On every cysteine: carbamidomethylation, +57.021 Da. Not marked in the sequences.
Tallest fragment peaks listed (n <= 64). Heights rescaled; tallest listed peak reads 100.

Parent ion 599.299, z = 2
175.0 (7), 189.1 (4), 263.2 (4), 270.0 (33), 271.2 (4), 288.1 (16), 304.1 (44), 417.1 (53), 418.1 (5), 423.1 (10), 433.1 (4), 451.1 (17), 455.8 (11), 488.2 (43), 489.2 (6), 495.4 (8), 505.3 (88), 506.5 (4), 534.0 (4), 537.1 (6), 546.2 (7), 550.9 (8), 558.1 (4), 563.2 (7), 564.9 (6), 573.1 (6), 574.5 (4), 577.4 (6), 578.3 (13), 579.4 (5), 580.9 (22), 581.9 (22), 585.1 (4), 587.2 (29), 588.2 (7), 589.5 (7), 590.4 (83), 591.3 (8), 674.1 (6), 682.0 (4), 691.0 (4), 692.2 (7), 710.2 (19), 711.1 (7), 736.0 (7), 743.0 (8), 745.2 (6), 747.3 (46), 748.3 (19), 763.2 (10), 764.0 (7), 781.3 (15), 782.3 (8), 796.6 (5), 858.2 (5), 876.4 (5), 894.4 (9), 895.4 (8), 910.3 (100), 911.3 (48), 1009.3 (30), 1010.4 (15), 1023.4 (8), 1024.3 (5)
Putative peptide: STVYCVAIER
Confidence: very high, 99%
Mods: only the fixed ones; Elemental formula: C51H84N14O17S; Calculated mass: 1196.5860 Da; Share of listed intensity explained: 79%; Backbone bonds with an ion: 8 of 9; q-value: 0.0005; Observed mass: 1196.583 Da
Fragment assignments: 910.3 = y7 | 505.3 = y8 2+ | 590.4 = precursor-H2O 2+ | 417.1 = y3 | 911.3 = y7 isotope | 747.3 = y6 | 304.1 = y2 | 488.2 = y4 | 270.0 = b3-H2O | 1009.3 = y8 | 587.2 = y5 | 748.3 = y6 isotope | 710.2 = b6 | 451.1 = b4 | 288.1 = b3 | 1010.4 = y8 isotope | 781.3 = b7 | 455.8 = y7 2+ | 423.1 = a4 | 763.2 = b7-H2O | 894.4 = b8 | 782.3 = b7 isotope | 1023.4 = b9 | 692.2 = b6-H2O | 588.2 = y5 isotope | 711.1 = b6 isotope | 175.0 = y1 | 489.2 = y4 isotope | 876.4 = b8-H2O | 1024.3 = b9 isotope | 418.1 = y3 isotope | 189.1 = b2 | 433.1 = b4-H2O

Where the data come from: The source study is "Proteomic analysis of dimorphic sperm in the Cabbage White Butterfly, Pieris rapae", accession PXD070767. Origin (species): Pieris rapae rapae. Recorded for this sample: health: wild-caught adult male. Digestion protease: trypsin. Acquisition details: instrument Orbitrap Fusion Lumos, fragmentation CID. MS2 resolution: low (0.5 m/z tolerance).